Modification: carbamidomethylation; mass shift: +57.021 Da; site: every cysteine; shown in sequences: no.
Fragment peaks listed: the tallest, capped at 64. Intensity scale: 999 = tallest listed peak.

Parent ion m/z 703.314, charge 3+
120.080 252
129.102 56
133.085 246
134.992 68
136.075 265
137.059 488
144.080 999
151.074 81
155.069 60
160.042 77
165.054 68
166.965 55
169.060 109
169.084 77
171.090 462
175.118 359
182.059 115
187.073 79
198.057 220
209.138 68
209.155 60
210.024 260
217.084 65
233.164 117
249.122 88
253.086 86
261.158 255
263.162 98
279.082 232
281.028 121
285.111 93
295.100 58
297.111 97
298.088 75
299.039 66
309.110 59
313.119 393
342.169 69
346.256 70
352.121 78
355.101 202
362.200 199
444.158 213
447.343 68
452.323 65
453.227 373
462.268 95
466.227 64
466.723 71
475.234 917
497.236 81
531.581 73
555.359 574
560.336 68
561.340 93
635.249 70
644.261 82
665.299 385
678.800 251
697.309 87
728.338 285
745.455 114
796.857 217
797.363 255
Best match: EGGSGQHVEYDQRPDMFR (99%)
Elemental formula: C88H130N28O31S | Calculated mass: 2106.9178 Da
Assignments: 175.118 [y1], 453.227 [y3], 665.299 [y5], 475.234 [y7^2+], 678.800 [y10^2+], 728.338 [y11^2+], 796.857 [y12^2+], 187.073 [b2], 644.261 [b12^2+], 466.227 [y7-18^2+], 466.723 [y7-17^2+], 169.060 [b2-18], 313.119 [b4-18], 635.249 [b7-18], 697.309 [precursor-18^3+], 120.080 [immonium F], 136.075 [immonium Y], 797.363 [y12^2+ M+1]

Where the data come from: The digestion used trypsin. MS2 spectra: HCD, acquired on Q Exactive HF.